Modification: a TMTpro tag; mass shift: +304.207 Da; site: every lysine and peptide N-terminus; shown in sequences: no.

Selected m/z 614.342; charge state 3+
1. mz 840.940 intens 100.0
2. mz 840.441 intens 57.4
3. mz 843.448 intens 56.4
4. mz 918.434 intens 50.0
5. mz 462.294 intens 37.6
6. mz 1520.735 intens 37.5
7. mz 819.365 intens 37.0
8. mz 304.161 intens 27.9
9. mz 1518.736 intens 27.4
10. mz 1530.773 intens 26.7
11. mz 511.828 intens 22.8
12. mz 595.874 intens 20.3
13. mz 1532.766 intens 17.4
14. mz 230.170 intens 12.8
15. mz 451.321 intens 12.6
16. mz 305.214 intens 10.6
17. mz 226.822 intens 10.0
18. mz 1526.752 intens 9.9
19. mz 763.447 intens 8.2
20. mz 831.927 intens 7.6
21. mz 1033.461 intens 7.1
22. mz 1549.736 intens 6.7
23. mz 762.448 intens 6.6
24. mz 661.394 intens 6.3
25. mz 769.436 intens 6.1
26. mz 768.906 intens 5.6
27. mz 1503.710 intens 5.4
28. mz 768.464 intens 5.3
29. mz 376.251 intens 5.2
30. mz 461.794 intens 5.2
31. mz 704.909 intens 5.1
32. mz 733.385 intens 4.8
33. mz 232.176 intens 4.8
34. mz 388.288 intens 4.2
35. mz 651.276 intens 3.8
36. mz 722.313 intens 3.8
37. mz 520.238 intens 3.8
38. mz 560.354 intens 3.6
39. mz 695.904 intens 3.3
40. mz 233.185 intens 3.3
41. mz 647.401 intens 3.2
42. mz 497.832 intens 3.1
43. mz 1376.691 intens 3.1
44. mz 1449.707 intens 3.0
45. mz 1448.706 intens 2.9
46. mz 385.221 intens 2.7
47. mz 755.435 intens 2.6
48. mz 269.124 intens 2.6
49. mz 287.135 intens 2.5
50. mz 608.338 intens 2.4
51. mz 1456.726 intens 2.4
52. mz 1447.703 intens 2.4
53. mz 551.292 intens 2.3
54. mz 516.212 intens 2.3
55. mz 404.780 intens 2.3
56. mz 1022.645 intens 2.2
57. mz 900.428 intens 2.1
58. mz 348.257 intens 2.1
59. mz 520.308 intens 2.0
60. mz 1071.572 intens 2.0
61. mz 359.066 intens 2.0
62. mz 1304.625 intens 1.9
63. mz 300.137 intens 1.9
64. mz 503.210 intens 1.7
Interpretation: AKDVPAMSEER
Confidence in the match: 99%
Theoretical neutral mass: 1840.0010 Da; Intensity explained: 38%; Source protein: diguanylate cyclase (Bd1434, Q6MN29); Measured neutral mass: 1840.004 Da
Fragment assignments: 304.161 [y2 +ER], 520.238 [y4 +SE], 651.276 [y5 +M], 722.313 [y6 +A], 819.365 [y7 +P], 918.434 [y8 +V], 1033.461 [y9 +D], 733.385 [y10^2+ +K], 376.251 [b1 +A], 404.780 [b2^2+ +K], 462.294 [b3^2+ +D], 1022.645 [b4 +V], 511.828 [b4^2+], 560.354 [b5^2+ +P], 595.874 [b6^2+ +A], 661.394 [b7^2+ +M], 704.909 [b8^2+ +S], 769.436 [b9^2+ +E], 287.135 [y2-NH3], 503.210 [y4-NH3], 900.428 [y8-H2O], 695.904 [b8-H2O^2+], 348.257 [a1], 608.338 [p-H2O^3+], 300.137 [internal PAM], 516.212 [internal PAMSE], 647.401 [internal KDV], 305.214 [cleaved tag]

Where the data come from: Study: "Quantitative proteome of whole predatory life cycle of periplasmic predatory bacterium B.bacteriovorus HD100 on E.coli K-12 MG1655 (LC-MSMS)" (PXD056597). Organism(s): Bdellovibrio bacteriovorus HD100. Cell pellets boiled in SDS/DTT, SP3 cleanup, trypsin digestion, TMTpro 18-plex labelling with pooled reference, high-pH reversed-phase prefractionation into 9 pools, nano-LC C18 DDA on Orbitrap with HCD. Conditions of this sample: strain: HD100 and K-12 MG1655; material: cell pellet; genotype: wild type; medium: Ca/HEPES buffer. Proteins were subjected to digestion with trypsin. Measurements were performed with Orbitrap Fusion Lumos as the instrument.